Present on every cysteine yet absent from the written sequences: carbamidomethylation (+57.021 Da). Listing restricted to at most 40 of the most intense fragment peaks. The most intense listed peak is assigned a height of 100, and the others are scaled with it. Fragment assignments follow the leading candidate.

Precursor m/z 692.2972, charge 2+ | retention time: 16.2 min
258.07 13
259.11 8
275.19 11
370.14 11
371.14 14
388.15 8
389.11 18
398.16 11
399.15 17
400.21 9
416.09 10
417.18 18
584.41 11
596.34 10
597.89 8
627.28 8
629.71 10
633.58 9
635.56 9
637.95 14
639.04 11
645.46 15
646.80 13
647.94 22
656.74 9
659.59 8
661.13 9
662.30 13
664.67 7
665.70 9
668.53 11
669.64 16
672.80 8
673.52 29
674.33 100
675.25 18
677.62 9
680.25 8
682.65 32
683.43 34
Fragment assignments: 662.30 y5, 584.41 y9^2, 683.43 prec-18^2
Peptide matches: {"SEEM[+15.9949]NDQM[+15.9949]LVR": 0.90}
Mods: oxidation on M4 and oxidation on M8
Molecular formula: C53H90N16O23S2
Precursor mass error: -0.6 ppm
Share of listed intensity explained: 9%
Stretches of unproven order: S1-E2, E3-D6, Q7-R11

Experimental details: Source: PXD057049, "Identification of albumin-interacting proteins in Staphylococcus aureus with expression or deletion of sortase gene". Sample source (organism): Staphylococcus aureus. Experimental condition: genotype: wild type; treatment: albumin bait; extract: albumin pull-down. enzyme=trypsin. Measured on LTQ Orbitrap Elite (CID). Expect fragment mass errors of up to 0.5 m/z.